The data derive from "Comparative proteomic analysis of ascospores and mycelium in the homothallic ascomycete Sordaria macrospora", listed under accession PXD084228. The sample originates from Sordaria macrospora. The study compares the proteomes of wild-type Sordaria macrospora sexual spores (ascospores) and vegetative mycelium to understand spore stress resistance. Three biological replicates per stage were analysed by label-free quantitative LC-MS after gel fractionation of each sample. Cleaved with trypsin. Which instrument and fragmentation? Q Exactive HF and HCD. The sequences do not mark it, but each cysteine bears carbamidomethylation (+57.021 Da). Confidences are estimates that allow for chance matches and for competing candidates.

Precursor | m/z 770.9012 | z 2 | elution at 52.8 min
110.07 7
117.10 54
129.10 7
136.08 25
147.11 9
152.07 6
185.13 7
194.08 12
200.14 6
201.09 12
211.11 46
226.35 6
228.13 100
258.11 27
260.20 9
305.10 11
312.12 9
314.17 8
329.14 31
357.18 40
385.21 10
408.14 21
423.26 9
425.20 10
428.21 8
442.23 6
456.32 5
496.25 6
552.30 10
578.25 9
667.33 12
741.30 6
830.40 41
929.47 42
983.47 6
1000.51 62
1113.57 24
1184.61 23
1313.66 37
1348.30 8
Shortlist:
#1 VQEALAVYDEYLK	0.99
Formula: C71H109N15O23
Theoretical neutral mass: 1539.7821 Da
Precursor error: +3.7 ppm
Cleavages seen: 11 of 12
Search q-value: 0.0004
Residues the ladder does not order: V1-Q2
Peak assignments: y1 = 147.11; y2 = 260.20; y3 = 423.26; y4 = 552.30; y5 = 667.33; y6 = 830.40; y7 = 929.47; y8 = 1000.51; y9 = 1113.57; y10 = 1184.61; y11 = 1313.66; b2 = 228.13; b3 = 357.18; b4 = 428.21; y1-H2O = 129.10; y8-NH3 = 983.47; b2-NH3 = 211.11; a2 = 200.14; int AL = 185.13; int EA = 201.09; int QE = 258.11; int EAL = 314.17; int QEA = 329.14; int EALA = 385.21; int YDE = 408.14; int QEAL = 442.23; immonium Y = 136.08